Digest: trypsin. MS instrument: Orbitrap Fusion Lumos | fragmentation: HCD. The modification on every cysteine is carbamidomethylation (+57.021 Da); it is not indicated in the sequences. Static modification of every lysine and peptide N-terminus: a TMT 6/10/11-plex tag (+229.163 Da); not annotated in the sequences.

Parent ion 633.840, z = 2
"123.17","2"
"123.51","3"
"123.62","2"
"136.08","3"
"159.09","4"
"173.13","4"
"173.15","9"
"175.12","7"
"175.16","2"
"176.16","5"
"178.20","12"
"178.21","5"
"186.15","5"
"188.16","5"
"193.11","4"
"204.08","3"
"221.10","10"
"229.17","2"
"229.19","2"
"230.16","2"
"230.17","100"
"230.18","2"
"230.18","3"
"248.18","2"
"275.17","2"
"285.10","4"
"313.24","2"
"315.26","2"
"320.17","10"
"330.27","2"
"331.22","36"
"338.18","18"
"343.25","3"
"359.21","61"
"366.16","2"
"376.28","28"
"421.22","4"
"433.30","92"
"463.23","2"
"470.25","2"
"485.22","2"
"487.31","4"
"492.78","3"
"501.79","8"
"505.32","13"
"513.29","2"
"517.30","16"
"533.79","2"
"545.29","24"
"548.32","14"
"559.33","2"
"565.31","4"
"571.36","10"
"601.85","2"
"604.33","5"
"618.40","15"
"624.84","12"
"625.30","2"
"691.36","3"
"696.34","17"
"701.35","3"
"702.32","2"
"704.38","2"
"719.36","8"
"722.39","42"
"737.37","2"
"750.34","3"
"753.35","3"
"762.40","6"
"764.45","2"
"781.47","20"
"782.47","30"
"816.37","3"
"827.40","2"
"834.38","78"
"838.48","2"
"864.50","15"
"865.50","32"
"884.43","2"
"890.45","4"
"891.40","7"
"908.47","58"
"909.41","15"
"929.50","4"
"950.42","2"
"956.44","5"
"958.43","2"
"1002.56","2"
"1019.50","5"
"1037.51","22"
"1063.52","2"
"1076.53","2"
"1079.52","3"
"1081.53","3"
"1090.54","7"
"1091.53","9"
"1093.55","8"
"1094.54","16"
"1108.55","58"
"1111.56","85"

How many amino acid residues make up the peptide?
Its length is 7 residues.

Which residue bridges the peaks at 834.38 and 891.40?
The residue matching the gap of 57.02 is glycine (G), residue mass 57.02.

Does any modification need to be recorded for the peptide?
Nope.

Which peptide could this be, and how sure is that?
EWSSDGK [fairly high]

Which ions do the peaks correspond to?
230.17 → cleaved tag
433.30 → y2
834.38 → b5
359.21 → b1
908.47 → y6
722.39 → y5
331.22 → a1
376.28 → y1
545.29 → b2
517.30 → a2
548.32 → y3
624.84 → prec-H2O(2+)
719.36 → b4
891.40 → b6
604.33 → a3
890.45 → y6-H2O
159.09 → Imm-W
691.36 → a4
816.37 → b5-H2O
701.35 → b4-H2O
704.38 → y5-H2O

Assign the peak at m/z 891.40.
It is b6 at m/z 891.40: the first 6 residues (EWSSDG), charge 1+.

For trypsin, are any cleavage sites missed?
Zero missed sites.